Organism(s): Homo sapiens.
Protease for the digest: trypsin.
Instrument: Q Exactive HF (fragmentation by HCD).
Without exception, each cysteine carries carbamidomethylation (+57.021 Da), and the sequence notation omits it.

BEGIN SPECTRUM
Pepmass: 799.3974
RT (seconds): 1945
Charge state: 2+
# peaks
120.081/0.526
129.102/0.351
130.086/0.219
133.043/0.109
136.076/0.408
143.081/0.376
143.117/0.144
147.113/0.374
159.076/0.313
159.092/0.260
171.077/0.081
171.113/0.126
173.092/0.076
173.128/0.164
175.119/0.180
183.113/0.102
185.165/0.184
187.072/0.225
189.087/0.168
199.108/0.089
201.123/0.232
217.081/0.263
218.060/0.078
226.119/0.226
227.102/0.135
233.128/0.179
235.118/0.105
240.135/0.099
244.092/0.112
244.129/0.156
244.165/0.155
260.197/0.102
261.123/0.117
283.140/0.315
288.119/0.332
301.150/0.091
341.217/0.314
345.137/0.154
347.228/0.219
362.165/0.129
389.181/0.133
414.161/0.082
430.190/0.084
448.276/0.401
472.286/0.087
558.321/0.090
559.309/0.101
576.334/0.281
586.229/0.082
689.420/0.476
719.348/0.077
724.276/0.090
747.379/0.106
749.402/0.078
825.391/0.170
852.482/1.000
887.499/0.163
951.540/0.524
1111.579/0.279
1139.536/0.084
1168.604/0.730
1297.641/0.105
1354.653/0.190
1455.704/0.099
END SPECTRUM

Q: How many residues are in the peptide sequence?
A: Number of residues: 14.

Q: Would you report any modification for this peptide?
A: Yes, the peptide carries carbamylation on the N-terminus.

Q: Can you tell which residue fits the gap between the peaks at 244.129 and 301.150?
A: Gap: 57.021 | Match: glycine (G) | Residue mass: 57.021

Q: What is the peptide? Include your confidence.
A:
1. [Carbamyl]-VTGEGCVYLQTSLK (confidence 85%)
2. something unlisted (confidence 15%)

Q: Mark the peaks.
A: 147.11 y1+, 260.20 y2+, 347.23 y3+, 448.28 y4+, 576.33 y5+, 689.42 y6+, 852.48 y7+, 951.54 y8+, 1111.58 y9+, 1168.60 y10+, 1297.64 y11+, 1354.65 y12+, 1455.70 y13+, 143.08 b1+, 244.13 b2+, 301.15 b3+, 430.19 b4+, 129.10 y1-H2O+, 130.09 y1-NH3+, 558.32 y5-H2O+, 559.31 y5-NH3+, 719.35 y13-H2O++, 226.12 b2-H2O+, 283.14 b3-H2O+, 159.08 int(TG), 171.08 int(TS-H2O), 173.13 int(SL-CO), 183.11 int(SL-H2O), 187.07 int(GE), 189.09 int(TS), 201.12 int(SL), 218.06 int(GC), 244.09 int(GEG), 288.12 int(TGE), 345.14 int(TGEG), 133.04 C(cam) immonium, 136.08 Y immonium

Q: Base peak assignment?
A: m/z 852.482, ion y7+, the last 7 residues (YLQTSLK), charge 1+.

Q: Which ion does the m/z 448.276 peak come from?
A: m/z 448.276 corresponds to y4+, i.e. the last 4 residues (TSLK), charge 1+.

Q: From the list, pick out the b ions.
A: b1, b2, b3 and b4.

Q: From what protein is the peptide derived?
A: Alpha-2-macroglobulin (A2M, P01023), residues 1316 to 1329; it is shared, with other genes numbering 1.